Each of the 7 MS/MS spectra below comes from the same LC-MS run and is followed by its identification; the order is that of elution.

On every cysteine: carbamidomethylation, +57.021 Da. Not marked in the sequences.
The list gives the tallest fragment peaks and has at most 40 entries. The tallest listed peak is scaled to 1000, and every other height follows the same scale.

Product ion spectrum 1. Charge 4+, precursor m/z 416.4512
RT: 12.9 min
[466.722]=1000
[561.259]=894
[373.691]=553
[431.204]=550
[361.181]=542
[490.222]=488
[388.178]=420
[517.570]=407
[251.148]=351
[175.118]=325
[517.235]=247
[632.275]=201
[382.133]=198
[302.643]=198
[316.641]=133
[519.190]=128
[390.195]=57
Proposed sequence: LHDEHVAN[Deamidated]GKAEGER
Match probability: 0.99
Modifications: deamidation on N8
Monoisotopic mass: 1661.7758 Da
Mass error: -0.0 ppm
Backbone bonds with an ion: 11 of 14
Interpreted peaks:
175.118,y1
251.148,b2
316.641,b5^2+
361.181,y3
373.691,y7^2+
382.133,int HDE
388.178,y14^4+
390.195,y11^3+
431.204,y8^2+
466.722,y9^2+
490.222,y4
517.235,y14^3+
517.570,y14^3+ iso1
519.190,int HDEH
561.259,y5
632.275,b5

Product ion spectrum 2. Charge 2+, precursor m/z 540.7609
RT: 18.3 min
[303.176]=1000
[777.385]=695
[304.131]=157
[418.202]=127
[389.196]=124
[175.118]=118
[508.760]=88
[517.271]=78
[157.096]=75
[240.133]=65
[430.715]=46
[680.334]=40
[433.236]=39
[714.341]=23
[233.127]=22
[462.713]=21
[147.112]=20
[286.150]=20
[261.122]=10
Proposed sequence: VGM[Oxidation]PYVN[Deamidated]QR
Match probability: 0.98
Modifications: oxidation on M3 and deamidation on N7
Monoisotopic mass: 1079.5070 Da
Mass error: +0.2 ppm
Backbone bonds with an ion: 7 of 8
Interpreted peaks:
157.096,b2
175.118,y1
233.127,int PY-CO
240.133,b3-CH4SO
261.122,int PY
286.150,y2-NH3
303.176,y2
304.131,b3
389.196,y6^2+
418.202,y3
430.715,y7-CH4SO^2+
462.713,y7^2+
508.760,precursor-CH4SO^2+
517.271,y4
680.334,y5
714.341,b7-CH4SO
777.385,y6

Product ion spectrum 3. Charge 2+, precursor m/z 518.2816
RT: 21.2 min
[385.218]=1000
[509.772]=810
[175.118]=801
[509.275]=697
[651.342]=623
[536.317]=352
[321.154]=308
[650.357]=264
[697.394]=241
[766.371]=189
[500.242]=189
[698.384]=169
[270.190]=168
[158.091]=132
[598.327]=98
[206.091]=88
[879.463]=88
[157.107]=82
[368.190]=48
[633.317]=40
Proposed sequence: RLDN[Deamidated]VVYR
Match probability: 0.99
Modifications: deamidation on N4
Monoisotopic mass: 1034.5509 Da
Mass error: -2.2 ppm
Backbone bonds with an ion: 6 of 7
Interpreted peaks:
157.107,y1-H2O
158.091,y1-NH3
175.118,y1
270.190,b2
321.154,y2-NH3
368.190,b3-NH3
385.218,b3
500.242,b4
509.275,precursor-H2O^2+
509.772,precursor-NH3^2+
536.317,y4
651.342,y5
698.384,b6
766.371,y6
879.463,y7

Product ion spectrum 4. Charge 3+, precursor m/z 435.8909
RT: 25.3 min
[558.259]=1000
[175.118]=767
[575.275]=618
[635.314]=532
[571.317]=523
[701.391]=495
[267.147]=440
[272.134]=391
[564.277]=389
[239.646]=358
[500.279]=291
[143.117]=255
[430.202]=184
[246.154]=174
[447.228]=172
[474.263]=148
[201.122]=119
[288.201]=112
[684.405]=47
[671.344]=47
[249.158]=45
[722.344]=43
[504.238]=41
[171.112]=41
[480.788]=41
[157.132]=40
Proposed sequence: RN[Deamidated]TGQLAEM[Oxidation]IR
Match probability: 0.95
Modifications: deamidation on N2 and oxidation on M9
Monoisotopic mass: 1304.6507 Da
Mass error: +0.1 ppm
Backbone bonds with an ion: 8 of 10
Interpreted peaks:
175.118,y1
272.134,b2
288.201,y2
430.202,b4
500.279,y4-CH4SO
558.259,b5
564.277,y4
571.317,y5-CH4SO
575.275,y10^2+
635.314,y5
671.344,b6

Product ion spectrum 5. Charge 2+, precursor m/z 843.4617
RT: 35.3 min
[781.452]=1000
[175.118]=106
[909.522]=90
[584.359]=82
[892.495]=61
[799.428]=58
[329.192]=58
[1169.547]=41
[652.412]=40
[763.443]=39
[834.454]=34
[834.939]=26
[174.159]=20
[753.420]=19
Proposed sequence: VGGATYQVPVEVRPGR with an M+1 precursor
Match probability: 0.90
Modifications: none
Monoisotopic mass: 1683.9057 Da
Backbone bonds with an ion: 4 of 15
Interpreted peaks:
175.118,y1
329.192,y3
584.359,y5
834.454,precursor-NH3^2+
892.495,y8-NH3
909.522,y8

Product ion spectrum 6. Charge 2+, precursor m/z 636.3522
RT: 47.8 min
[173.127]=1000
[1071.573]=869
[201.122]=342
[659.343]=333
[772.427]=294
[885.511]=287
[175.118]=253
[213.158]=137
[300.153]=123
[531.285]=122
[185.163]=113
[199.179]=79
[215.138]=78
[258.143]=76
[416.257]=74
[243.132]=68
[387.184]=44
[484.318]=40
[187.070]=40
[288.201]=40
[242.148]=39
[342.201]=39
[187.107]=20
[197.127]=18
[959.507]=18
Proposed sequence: TVGELIQN[Deamidated]QLR
Match probability: 0.90
Not ruled out: TVGELIQNQ[Deamidated]LR - 0.05
These differ only in where the modification sits.
Modifications: deamidation on N8
Monoisotopic mass: 1270.6881 Da
Mass error: +1.4 ppm
Backbone bonds with an ion: 9 of 10
Interpreted peaks (top candidate):
173.127,a2
175.118,y1
187.070,int GE
201.122,b2
215.138,int EL-CO
242.148,int IQ
243.132,int EL
258.143,b3
288.201,y2
300.153,int GEL
387.184,b4
416.257,y3
531.285,y4
659.343,y5
772.427,y6
885.511,y7
1071.573,y9

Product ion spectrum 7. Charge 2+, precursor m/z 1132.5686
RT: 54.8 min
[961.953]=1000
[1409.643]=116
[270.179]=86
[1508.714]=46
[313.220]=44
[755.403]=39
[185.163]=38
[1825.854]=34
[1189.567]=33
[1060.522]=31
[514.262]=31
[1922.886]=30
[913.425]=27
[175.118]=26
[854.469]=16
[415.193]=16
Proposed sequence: LVGAPPGYVGYDQGGQLTESVR with an M+1 precursor
Match probability: 0.90
Modifications: none
Monoisotopic mass: 2262.1281 Da
Backbone bonds with an ion: 7 of 21
Interpreted peaks:
175.118,y1
185.163,a2
270.179,b3
415.193,int PPGY
514.262,int PPGYV
755.403,b8
854.469,b9
913.425,y17^2+
961.953,y18^2+
1189.567,b12
1409.643,y13
1508.714,y14
1825.854,y17
1922.886,y18

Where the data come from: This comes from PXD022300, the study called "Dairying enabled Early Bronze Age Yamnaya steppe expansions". Sample conditions: organism: Homo sapiens; material: dental calculus (ancient). Peptides were generated by digestion with trypsin. Instrument of acquisition: Q Exactive HF.